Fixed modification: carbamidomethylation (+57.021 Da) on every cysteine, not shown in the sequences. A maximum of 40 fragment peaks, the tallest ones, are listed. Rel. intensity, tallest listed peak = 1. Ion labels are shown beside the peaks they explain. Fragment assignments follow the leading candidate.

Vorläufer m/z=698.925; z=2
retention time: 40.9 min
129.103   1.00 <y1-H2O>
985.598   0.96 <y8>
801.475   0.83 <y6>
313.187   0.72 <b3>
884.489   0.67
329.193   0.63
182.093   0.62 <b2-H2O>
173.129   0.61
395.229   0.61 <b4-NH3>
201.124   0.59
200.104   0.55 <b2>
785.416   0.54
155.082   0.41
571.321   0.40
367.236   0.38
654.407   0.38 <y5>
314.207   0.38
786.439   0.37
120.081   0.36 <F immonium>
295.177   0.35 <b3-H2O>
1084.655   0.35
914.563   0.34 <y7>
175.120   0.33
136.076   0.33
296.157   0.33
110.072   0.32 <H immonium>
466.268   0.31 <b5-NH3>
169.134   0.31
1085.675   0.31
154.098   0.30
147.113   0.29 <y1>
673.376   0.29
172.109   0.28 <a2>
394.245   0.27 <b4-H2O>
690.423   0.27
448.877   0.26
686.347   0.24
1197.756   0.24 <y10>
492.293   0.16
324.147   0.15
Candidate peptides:
1. QALVAIFTHLRK - 0.99
Calculated mass: 1395.8351 Da
Intensity explained: 50%
Protein's organism: Homo sapiens
Neutral mass: 1395.835 Da

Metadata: Source organism: Homo sapiens. Protein digestion was performed with trypsin. The method of fragmentation was HCD.